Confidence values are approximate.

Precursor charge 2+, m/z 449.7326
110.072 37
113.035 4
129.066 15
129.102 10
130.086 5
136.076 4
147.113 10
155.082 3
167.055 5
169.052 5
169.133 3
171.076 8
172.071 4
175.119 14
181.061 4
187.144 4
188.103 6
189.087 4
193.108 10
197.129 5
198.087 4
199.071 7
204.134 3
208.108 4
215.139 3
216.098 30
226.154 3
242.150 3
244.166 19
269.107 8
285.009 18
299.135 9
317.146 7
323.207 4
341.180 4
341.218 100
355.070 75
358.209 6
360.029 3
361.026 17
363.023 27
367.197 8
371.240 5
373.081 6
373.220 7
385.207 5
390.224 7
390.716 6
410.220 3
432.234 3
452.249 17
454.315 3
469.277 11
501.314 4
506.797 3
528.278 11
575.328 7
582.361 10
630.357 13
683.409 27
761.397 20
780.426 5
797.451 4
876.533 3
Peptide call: HMENVLR
Confidence: 90%
Not ruled out: nothing close
PTMs: none; Chemical formula: C37H63N13O11S; Error: +1.8 ppm; Cleavages seen: 4 of 6; Species: Phaffia rhodozyma; Observed mass: 897.451 Da
Interpreted peaks:
  175.119 y1 +R
  501.314 y4 +NVL
  630.357 y5 +E
  761.397 y6 +M
  269.107 b2 +HM
  110.072 imm(H)
Probable second peptide in the scan: TNTIQPPK (2+, m/z 449.75): y1 147.113, b2 216.098, y2 244.166, b3 317.146, y3 341.218, y4 469.277, y5 582.361, y6 683.409, y7 797.451

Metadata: Taxon: Phaffia rhodozyma. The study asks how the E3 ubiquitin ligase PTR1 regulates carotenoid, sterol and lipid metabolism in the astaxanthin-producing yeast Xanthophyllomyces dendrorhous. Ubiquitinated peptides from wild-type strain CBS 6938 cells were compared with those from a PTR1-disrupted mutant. Conditions of this sample: strain: CBS 6938; genotype: wild type; material: cells; time: 12 h culture; extract: K-ε-GG ubiquitin remnant peptide enrichment. The peptides result from digestion with trypsin. Mass spectrometer: Q Exactive HF-X. Fragmentation method: HCD.